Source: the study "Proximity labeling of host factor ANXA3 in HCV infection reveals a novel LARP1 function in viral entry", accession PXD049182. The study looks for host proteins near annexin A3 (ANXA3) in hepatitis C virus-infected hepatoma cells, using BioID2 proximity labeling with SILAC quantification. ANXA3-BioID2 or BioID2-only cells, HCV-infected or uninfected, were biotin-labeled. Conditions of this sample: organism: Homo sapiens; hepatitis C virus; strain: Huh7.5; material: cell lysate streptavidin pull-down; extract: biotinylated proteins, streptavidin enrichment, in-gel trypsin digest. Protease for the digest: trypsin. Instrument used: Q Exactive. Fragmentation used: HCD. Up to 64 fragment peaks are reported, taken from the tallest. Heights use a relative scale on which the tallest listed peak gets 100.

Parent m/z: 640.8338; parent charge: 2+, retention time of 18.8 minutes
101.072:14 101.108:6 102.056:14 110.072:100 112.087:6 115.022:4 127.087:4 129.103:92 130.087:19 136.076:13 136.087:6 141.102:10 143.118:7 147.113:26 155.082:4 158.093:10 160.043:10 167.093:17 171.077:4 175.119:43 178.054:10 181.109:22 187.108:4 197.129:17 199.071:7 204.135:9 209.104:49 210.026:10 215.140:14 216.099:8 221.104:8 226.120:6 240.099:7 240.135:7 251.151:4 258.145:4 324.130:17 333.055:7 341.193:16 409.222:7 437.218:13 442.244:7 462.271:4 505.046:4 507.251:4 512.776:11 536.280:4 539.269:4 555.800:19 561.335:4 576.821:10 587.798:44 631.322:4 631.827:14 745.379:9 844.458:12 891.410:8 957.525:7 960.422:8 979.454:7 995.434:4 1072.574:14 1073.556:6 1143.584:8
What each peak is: y1 at 147.11; y2 at 341.19; y3 at 442.24; y6 at 745.38; y7 at 844.46; y8 at 957.53; y9 at 1072.57; y10 at 1143.58; b2 at 209.10; b3 at 324.13; b4 at 437.22; b5 at 536.28; y1-H2O at 129.10; y1-NH3 at 130.09; a2 at 181.11; a4 at 409.22; parent-H2O 2+ at 631.83; imm K at 101.11; imm H at 110.07
Matches:
#1 HADIVTTTTH[Carbamidomethyl]K, 0.75
#2 something unlisted, 0.25
Measured neutral mass: 1279.653 Da